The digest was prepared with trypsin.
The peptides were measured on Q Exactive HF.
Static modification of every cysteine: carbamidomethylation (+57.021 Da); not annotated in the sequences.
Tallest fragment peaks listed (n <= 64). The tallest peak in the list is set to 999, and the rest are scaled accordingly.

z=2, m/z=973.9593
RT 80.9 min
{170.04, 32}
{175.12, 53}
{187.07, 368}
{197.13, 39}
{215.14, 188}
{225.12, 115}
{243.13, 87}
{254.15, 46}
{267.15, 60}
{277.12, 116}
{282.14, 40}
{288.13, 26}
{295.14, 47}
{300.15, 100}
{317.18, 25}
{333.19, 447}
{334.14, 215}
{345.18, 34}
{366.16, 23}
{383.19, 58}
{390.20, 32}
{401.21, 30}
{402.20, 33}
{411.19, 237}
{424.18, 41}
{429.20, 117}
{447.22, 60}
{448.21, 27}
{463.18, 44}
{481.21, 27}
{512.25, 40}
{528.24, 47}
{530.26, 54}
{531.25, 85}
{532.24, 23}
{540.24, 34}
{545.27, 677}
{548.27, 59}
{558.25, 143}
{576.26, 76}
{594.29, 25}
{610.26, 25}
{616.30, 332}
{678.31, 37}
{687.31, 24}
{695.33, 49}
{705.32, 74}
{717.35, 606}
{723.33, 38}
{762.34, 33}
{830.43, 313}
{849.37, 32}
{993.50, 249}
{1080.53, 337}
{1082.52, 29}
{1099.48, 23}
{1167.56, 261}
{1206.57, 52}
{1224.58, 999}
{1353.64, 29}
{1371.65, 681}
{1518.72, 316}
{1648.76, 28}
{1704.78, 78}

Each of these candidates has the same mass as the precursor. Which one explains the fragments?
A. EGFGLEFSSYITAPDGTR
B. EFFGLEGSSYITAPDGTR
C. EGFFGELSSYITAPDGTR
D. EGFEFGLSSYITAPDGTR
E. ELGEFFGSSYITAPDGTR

E fits best. For the b and y ions, the match counts are 12 for A, 17 for B, 13 for C, 14 for D and 19 for E.

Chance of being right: 99%
Fragment annotation: [(175.12, "y1"), (187.07, "internal GE"), (215.14, "a2"), (225.12, "b2-H2O"), (243.13, "b2"), (267.15, "internal FF-CO"), (277.12, "internal EF"), (282.14, "b3-H2O"), (295.14, "internal FF"), (300.15, "b3"), (333.19, "y3"), (334.14, "internal GEF"), (411.19, "b4-H2O"), (424.18, "internal EFF"), (429.20, "b4"), (447.22, "internal LGEF"), (448.21, "y4"), (481.21, "internal GEFF"), (528.24, "y5-NH3"), (545.27, "y5"), (548.27, "a5"), (558.25, "b5-H2O"), (576.26, "b5"), (616.30, "y6"), (705.32, "b6-H2O"), (717.35, "y7"), (723.33, "b6"), (762.34, "b7-H2O"), (830.43, "y8"), (849.37, "b8-H2O"), (993.50, "y9"), (1080.53, "y10"), (1099.48, "b10-H2O"), (1167.56, "y11"), (1206.57, "y12-H2O"), (1224.58, "y12"), (1353.64, "y13-H2O"), (1371.65, "y13"), (1518.72, "y14"), (1704.78, "y16")]